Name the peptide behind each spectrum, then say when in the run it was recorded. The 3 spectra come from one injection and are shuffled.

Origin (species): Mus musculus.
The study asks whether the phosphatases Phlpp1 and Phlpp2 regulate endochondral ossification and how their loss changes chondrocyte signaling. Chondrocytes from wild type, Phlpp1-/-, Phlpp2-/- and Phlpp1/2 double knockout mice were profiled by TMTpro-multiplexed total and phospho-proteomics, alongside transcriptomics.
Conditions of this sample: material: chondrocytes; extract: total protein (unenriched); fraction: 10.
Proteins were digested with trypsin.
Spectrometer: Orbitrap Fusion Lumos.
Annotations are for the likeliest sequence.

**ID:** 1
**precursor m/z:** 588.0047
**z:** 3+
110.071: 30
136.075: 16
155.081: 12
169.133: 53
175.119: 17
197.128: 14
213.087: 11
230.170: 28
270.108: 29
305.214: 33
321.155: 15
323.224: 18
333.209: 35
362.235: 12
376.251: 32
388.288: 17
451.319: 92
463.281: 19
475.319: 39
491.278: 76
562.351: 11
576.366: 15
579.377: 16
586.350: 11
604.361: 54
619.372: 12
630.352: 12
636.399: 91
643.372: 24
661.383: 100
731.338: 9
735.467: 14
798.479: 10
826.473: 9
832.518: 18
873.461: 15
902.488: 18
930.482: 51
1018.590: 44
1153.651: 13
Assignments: 451.32 = y1 +K(tmtpro) | 579.38 = y2 +Q | 636.40 = y3 +G | 735.47 = y4 +V | 832.52 = y5 +P | 362.24 = b1 +(tmtpro)-G | 491.28 = b2 +E | 604.36 = b3 +L | 661.38 = b4 +G | 873.46 = b6 +PN(deam) | 930.48 = b7 +G | 562.35 = y2-NH3 | 619.37 = y3-NH3 | 586.35 = b3-H2O | 643.37 = b4-H2O | 463.28 = a2 | 576.37 = a3 | 902.49 = a7 | 155.08 = GP internal | 169.13 = PV-CO internal | 197.13 = PV internal | 213.09 = PN(deam) internal | 270.11 = GPN(deam) internal | 305.21 = whole tag
Best candidate: (tmtpro)-GELGPN(deam)GPVGQK(tmtpro) 95%
RT (min): 62.7

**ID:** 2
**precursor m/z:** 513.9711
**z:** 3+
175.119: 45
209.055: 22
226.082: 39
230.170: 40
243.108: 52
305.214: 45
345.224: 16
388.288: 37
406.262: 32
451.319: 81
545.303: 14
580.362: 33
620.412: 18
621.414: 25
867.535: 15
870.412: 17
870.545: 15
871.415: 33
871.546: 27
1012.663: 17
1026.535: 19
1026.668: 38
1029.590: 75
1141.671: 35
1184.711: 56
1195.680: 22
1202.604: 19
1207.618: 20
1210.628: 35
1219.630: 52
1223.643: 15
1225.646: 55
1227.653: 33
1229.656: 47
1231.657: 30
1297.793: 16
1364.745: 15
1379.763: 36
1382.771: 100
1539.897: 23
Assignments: 451.32 = y1 +K(tmtpro) | 580.36 = y2 +E | 1012.66 = y3 +K(tmtpro) | 1184.71 = y5 +GD | 1297.79 = y6 +I | 243.11 = b2 +NQ | 226.08 = b2-NH3 | 1539.90 = parent | 305.21 = whole tag
Best candidate: NQIGDK(tmtpro)EK(tmtpro) 99%
RT (min): 37.5

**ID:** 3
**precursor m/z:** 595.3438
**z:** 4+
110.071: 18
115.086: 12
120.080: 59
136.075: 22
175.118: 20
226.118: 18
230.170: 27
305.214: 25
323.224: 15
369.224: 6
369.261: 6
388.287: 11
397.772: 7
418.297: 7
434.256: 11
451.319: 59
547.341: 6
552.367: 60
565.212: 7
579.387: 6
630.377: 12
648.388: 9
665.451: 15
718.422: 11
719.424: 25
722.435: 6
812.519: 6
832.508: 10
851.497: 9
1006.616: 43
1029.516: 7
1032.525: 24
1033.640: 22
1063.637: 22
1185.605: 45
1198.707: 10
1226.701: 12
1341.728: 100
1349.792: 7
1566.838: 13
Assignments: 451.32 = y1 +K(tmtpro) | 552.37 = y2 +T | 665.45 = y3 +I | 812.52 = y4 +F | 369.26 = b1²⁺ +(tmtpro)-K(tmtpro) | 397.77 = b2²⁺ +G | 1006.62 = b4 +PN(deam) | 1063.64 = b5 +G | 1226.70 = b6 +Y | 1341.73 = b7 +D | 1566.84 = b9 +PQ | 1198.71 = a6 | 226.12 = PQ internal | 120.08 = immonium F | 136.08 = immonium Y | 305.21 = whole tag
Best candidate: (tmtpro)-K(tmtpro)GPN(deam)GYDPQFITK(tmtpro) 98%
RT (min): 76.7